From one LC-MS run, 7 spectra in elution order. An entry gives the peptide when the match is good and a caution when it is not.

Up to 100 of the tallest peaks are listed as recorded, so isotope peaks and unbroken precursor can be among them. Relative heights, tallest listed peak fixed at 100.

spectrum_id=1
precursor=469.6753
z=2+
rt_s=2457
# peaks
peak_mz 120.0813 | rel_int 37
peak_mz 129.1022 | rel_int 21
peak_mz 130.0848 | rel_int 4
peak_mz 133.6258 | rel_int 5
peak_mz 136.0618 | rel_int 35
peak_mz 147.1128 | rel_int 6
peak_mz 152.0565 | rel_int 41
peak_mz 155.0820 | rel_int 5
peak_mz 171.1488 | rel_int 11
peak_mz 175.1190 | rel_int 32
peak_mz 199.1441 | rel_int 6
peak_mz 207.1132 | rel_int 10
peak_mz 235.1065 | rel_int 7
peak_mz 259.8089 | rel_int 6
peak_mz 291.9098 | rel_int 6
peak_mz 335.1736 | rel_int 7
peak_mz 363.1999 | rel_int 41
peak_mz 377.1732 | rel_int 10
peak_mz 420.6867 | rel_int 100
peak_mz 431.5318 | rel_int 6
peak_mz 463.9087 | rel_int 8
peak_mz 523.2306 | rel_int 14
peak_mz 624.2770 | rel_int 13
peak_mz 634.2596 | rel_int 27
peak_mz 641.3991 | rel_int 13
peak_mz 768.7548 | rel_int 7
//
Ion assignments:
imm F 120.0813
y1 175.1190
y3 363.1999
y6-H2O^2 377.1732
parent-H3PO4^2 420.6867
y4 523.2306
y5 624.2770
Rank 1: S(ph)FTC(cam)STR
Confidence in the match: 0.95
Modified residues: phosphorylation on S1 and carbamidomethylation on C4
Monoisotopic mass: 937.3365 Da
Error: -0.5 ppm
Matched intensity: 52%
Bond coverage: 4 of 6
Order not fixed by the main ion series: S1-F2, S5-T6

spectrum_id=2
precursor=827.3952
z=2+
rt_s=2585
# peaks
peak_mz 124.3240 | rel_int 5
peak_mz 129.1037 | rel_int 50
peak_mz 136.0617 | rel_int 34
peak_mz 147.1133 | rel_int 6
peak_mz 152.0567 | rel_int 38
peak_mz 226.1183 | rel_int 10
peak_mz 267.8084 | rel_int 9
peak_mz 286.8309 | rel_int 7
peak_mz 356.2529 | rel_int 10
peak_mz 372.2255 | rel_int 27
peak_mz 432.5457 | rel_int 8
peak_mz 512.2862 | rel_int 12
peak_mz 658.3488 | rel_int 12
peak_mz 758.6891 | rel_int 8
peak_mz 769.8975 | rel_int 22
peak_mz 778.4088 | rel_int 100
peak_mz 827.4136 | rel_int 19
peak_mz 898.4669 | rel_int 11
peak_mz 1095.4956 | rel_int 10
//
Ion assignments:
y1-H2O 129.1037
y1 147.1133
b2-NH3 226.1183
y3 372.2255
y5-H3PO4 512.2862
b7 658.3488
parent-H3PO4^2 778.4088
y9-H3PO4 898.4669
y10 1095.4956
Rank 1: KNGSTAVAESVAS(ph)PQK
Confidence in the match: 0.85
Other candidates: KNGSTAVAES(ph)VASPQK (0.05)
These differ only in where the modification sits.
Modified residues: phosphorylation on S13
Monoisotopic mass: 1652.7771 Da
Error: -0.7 ppm
Matched intensity: 60%
Bond coverage: 4 of 15
Order not fixed by the main ion series: K1-A6, A8-S13, P14-Q15

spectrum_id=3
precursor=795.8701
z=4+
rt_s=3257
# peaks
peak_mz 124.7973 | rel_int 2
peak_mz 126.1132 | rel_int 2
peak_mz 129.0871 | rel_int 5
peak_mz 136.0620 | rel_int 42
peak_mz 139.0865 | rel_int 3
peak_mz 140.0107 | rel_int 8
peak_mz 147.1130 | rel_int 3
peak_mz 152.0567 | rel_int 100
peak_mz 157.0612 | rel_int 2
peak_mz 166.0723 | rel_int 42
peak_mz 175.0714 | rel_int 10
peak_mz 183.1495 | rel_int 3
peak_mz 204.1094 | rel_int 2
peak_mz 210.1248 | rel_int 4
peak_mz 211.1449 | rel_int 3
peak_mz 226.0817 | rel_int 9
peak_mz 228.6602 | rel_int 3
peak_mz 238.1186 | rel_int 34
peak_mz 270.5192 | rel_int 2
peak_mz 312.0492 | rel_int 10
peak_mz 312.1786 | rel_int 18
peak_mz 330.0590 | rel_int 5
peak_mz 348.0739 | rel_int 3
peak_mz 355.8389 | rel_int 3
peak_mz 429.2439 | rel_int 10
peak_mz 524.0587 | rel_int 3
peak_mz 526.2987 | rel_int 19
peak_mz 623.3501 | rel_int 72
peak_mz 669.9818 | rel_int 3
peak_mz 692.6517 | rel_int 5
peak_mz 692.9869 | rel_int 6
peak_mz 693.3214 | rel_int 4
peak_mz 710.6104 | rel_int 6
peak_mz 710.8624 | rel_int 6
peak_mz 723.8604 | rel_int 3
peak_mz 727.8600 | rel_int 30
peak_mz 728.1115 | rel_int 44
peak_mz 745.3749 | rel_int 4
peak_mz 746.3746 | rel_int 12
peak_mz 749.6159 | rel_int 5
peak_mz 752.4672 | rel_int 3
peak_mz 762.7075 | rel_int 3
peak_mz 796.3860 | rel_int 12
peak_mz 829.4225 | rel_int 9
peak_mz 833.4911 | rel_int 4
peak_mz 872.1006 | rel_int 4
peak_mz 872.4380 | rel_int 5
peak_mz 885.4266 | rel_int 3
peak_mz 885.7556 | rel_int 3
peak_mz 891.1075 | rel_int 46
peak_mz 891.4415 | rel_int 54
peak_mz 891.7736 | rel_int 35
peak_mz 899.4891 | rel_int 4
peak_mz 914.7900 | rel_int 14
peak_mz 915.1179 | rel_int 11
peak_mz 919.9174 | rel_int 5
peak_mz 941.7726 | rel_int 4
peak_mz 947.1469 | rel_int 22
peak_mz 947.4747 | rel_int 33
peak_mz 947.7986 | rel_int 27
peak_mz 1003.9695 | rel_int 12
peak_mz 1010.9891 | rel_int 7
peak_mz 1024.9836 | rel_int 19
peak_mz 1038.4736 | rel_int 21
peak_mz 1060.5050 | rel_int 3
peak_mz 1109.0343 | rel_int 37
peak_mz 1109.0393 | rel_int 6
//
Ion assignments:
y1 147.1130
b2-H2O 157.0612
b2 175.0714
y6^2 312.1786
y4 429.2439
y5 526.2987
y6 623.3501
y28^4 710.6104
y28^4 M+1 710.8624
y8 833.4911
y25^3 872.1006
y25^3 M+1 872.4380
y26^3 891.1075
y26^3 M+1 891.4415
y26^3 M+2 891.7736
y18^2 899.4891
y27^3 914.7900
y27^3 M+1 915.1179
y28^3 947.1469
y28^3 M+1 947.4747
Rank 1: SSS(ph)PAGETEGDREPQARPGEGTAPLPPPGQK
Confidence in the match: 0.75
Other candidates: SSSPAGET(ph)EGDREPQARPGEGTAPLPPPGQK (0.05)
These differ only in where the modification sits.

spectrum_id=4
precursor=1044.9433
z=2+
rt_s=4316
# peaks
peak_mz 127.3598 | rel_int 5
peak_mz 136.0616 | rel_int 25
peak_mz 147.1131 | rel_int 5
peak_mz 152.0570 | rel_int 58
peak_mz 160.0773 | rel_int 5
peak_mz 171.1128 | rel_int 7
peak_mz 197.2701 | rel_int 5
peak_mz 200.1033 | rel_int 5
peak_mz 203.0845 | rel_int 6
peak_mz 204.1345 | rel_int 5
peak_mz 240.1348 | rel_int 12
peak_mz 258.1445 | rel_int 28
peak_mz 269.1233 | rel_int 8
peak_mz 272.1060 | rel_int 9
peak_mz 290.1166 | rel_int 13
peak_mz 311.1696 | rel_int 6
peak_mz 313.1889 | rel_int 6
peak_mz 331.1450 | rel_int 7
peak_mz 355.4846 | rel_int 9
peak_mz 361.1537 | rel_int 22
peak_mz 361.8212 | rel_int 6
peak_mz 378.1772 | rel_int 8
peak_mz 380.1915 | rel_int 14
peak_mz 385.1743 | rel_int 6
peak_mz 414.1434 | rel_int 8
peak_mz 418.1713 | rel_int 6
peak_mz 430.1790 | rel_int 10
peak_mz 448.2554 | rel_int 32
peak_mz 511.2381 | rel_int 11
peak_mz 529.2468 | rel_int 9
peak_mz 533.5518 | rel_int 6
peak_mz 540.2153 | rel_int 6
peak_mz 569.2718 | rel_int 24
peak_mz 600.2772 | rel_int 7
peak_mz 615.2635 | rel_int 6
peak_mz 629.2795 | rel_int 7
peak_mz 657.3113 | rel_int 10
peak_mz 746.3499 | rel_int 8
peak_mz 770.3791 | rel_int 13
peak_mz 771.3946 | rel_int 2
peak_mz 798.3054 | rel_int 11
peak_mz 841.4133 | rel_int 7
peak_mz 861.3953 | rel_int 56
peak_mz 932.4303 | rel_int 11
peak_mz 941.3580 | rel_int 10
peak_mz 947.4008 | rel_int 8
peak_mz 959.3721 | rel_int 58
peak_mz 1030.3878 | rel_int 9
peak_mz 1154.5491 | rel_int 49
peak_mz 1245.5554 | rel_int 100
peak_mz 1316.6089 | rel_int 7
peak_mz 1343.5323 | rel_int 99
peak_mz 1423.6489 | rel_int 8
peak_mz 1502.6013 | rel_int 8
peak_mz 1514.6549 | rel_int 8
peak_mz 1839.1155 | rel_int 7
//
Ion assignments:
y1 147.1131
b2 171.1128
int(AQ) 200.1033
int(MA) 203.0845
y2 204.1345
b3-H2O 240.1348
b3 258.1445
int(ASM-H2O) 272.1060
int(ASM) 290.1166
int(MAQ) 331.1450
int(ASMA) 361.1537
int(APSE) 385.1743
y4 448.2554
b8 746.3499
y8-H3PO4 861.3953
y9-H3PO4 932.4303
y8-H2O 941.3580
y8 959.3721
y12-H3PO4 1245.5554
y12 1343.5323
Rank 1: VASMAQSAPSEAPSC(cam)S(ph)PFGK
Confidence in the match: 0.95
Modified residues: carbamidomethylation on C15 and phosphorylation on S16
Monoisotopic mass: 2087.8693 Da
Error: +1.3 ppm
Matched intensity: 55%
Bond coverage: 7 of 19
Order not fixed by the main ion series: V1-A2, M4-A8, P9-A12, P13-S16, P17-F18

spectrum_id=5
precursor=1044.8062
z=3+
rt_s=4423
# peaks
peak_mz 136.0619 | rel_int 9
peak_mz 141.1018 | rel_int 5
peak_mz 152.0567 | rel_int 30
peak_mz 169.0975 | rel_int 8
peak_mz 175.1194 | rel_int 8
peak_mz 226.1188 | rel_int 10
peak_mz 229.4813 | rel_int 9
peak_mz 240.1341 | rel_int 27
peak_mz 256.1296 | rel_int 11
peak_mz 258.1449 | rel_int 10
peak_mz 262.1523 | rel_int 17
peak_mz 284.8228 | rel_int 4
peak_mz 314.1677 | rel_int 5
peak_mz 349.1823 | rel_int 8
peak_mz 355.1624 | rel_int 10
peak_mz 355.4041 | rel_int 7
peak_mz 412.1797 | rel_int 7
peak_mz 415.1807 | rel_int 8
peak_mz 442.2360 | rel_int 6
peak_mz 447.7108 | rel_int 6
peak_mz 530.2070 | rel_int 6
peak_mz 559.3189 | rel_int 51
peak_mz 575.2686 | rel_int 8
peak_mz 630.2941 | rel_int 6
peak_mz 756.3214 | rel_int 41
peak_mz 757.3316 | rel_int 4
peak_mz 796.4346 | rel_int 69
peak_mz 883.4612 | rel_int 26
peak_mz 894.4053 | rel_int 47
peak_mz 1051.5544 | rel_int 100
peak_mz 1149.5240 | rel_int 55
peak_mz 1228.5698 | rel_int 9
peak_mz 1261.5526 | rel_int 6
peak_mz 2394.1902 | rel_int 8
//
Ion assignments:
int(PA-CO) 141.1018
int(PA) 169.0975
y1 175.1194
int(PQ) 226.1188
b3-H2O 240.1341
int(SPA) 256.1296
b3 258.1449
y2 262.1523
y3 349.1823
int(PQE) 355.1624
int(PQEG) 412.1797
int(PSTE) 415.1807
y9-H3PO4^2 442.2360
y8^2 447.7108
y5 559.3189
y11^2 575.2686
y12-H2O^2 630.2941
y8-H3PO4 796.4346
y9-H3PO4 883.4612
y8 894.4053
y11-H3PO4 1051.5544
y11 1149.5240
b13 1228.5698
Rank 1: ASVVDPSTESSPAPQEGSEQPASPAS(ph)PLSSR
Confidence in the match: 0.90
Modified residues: phosphorylation on S26
Monoisotopic mass: 3131.3932 Da
Error: +1.1 ppm
Matched intensity: 80%
Bond coverage: 8 of 30
Order not fixed by the main ion series: A1-V3, V4-A13, P14-Q20, P21-S23, P24-S26, P27-L28

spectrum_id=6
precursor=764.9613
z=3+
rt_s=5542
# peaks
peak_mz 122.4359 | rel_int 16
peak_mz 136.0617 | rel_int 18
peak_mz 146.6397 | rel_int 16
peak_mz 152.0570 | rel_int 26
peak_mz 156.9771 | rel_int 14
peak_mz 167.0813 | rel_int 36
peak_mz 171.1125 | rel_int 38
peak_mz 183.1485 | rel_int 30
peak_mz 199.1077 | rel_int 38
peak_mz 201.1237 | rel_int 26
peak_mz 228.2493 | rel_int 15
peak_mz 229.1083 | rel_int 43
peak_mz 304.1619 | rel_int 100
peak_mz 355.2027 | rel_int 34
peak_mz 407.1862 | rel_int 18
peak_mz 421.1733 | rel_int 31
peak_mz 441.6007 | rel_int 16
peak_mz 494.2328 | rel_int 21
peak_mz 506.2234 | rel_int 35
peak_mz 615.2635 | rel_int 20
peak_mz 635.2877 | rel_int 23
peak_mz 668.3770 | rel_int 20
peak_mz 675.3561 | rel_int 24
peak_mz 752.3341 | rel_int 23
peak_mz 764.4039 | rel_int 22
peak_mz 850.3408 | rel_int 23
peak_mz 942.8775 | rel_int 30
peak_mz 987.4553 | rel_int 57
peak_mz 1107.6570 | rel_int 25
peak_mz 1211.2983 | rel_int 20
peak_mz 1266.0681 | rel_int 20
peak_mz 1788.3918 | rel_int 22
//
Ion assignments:
a2 171.1125
b2 199.1077
y2 304.1619
y4 506.2234
Rank 1: TPLSFTNPLHS(ph)DDS(ph)DSDER
Confidence in the match: 0.20
Other candidates: TPLS(ph)FTNPLHS(ph)DDSDSDER (0.10); TPLS(ph)FTNPLHSDDS(ph)DSDER (0.10); TPLSFT(ph)NPLHS(ph)DDSDSDER (0.10)
These differ only in where the modification sits.

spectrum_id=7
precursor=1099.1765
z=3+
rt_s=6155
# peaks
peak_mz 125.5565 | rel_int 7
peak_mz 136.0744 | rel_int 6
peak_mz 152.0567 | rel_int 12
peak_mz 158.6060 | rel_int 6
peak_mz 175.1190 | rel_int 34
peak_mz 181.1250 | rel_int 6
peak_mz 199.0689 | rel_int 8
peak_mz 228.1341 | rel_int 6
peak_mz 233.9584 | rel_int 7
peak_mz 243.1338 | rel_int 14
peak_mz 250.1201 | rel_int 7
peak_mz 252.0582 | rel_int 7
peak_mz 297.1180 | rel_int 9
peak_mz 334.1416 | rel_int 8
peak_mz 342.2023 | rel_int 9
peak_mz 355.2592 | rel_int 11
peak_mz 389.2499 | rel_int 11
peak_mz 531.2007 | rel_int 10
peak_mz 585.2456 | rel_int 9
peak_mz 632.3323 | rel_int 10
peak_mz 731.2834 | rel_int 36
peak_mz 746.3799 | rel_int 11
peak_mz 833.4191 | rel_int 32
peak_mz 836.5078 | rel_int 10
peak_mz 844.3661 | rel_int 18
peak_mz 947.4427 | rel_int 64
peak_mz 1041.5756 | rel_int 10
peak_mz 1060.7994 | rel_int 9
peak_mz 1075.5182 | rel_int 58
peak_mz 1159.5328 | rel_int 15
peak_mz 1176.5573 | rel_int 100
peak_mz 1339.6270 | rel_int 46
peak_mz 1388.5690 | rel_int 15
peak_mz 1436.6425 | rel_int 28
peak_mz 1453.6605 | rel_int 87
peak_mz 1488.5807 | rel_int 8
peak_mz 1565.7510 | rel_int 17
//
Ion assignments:
imm Y 136.0744
y1 175.1190
b2-H2O 199.0689
int(IN) 228.1341
int(EI) 243.1338
int(VIE) 342.2023
y3 389.2499
b6 531.2007
y5 632.3323
b8 731.2834
y6 746.3799
y7 833.4191
b9 844.3661
y8 947.4427
y9 1075.5182
y10-NH3 1159.5328
y10 1176.5573
y11 1339.6270
b14 1388.5690
y12-NH3 1436.6425
y12 1453.6605
Rank 1: DTEGGAAEINC(cam)NGVIEVINYTQNSNNETLR
Confidence in the match: 0.90
Modified residues: carbamidomethylation on C11
Monoisotopic mass: 3294.5059 Da
Error: +0.5 ppm
Matched intensity: 81%
Bond coverage: 14 of 29
Order not fixed by the main ion series: D1-A6, A7-E8, N10-V14, I15-I18, N26-E27, T28-L29

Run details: The specimen is from Homo sapiens. Recorded for this sample: strain: Nalm-6; material: leukaemia cells isolated from co-culture; health: acute lymphoblastic leukaemia; medium: RPMI 1640 with 10% FBS; extract: phosphopeptides (TiO2 enrichment). The proteins were cleaved with trypsin. For these measurements the instrument was Q Exactive.